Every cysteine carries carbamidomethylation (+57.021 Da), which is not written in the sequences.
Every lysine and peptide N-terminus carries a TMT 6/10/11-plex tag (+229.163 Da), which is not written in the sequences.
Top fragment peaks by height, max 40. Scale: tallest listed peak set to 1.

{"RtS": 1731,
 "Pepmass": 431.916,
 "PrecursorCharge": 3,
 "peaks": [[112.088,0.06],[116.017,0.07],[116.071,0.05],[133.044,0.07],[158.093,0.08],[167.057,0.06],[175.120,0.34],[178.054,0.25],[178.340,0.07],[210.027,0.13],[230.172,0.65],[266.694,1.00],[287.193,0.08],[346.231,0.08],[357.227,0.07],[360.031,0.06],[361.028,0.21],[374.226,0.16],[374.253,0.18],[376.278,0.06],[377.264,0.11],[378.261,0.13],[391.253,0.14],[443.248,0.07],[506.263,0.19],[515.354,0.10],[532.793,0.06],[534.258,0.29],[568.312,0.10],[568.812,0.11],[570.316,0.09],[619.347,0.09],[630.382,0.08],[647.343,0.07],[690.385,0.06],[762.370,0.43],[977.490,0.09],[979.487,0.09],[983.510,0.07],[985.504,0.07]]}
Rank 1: GSCLDKR
Conf.: confident
Modified residues: only the fixed ones
Monoisotopic mass: 1292.7277 Da
Cleavages seen: 6 of 6
From protein: Semaphorin-7A (SEMA7A, O75326)
Taxon: Homo sapiens
Precursor neutral mass: 1292.726 Da
Peaks accounted for: 175.120 [y1], 266.694 [y2 2+], 287.193 [b1], 374.226 [b2], 534.258 [b3], 647.343 [b4], 762.370 [b5], 158.093 [y1-NH3], 515.354 [y2-NH3], 630.382 [y3-NH3], 346.231 [a2], 506.263 [a3], 619.347 [a4], 112.088 [immonium R-NH3], 133.044 [immonium C(cam)], 230.172 [cleaved tag]

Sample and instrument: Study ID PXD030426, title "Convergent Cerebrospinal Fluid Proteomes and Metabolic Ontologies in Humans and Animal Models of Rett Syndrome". Species listed for the study: Homo sapiens and Rattus norvegicus. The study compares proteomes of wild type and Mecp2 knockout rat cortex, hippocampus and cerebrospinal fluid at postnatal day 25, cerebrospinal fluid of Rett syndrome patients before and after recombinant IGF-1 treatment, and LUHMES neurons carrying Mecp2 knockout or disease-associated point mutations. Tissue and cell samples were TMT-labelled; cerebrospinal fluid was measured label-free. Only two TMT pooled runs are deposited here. The peptides come from proteins digested with trypsin. Instrument = Orbitrap Fusion Lumos; fragmentation = HCD.